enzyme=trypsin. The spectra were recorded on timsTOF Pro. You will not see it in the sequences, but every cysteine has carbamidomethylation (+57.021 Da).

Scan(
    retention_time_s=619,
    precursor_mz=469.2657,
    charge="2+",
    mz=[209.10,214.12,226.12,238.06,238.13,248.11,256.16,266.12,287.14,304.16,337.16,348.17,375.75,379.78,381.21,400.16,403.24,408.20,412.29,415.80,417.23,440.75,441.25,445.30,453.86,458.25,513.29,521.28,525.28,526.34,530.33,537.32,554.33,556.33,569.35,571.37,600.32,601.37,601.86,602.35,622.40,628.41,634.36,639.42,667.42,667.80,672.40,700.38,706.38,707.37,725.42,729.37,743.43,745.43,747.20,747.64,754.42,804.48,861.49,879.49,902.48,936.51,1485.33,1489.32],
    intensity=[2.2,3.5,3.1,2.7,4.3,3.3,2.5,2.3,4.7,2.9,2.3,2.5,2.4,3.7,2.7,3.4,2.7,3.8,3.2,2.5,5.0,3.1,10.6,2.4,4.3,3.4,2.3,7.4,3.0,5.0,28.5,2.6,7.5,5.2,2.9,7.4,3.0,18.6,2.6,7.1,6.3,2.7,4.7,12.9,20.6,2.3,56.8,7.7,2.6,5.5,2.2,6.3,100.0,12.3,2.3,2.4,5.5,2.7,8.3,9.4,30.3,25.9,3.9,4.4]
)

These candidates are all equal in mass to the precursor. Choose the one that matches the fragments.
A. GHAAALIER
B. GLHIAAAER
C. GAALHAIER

A, GHAAALIER. b and y ions with a match: 11 for A, 3 for B and 4 for C.

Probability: 99%
Ions assigned: 304.16 is y2, 530.33 is y4, 601.37 is y5, 672.40 is y6, 743.43 is y7, 440.75 is y8++, 266.12 is b3, 337.16 is b4, 408.20 is b5, 521.28 is b6, 634.36 is b7, 287.14 is y2-NH3, 513.29 is y4-NH3, 725.42 is y7-H2O, 248.11 is b3-H2O, 238.13 is a3, 256.16 is int(AAL)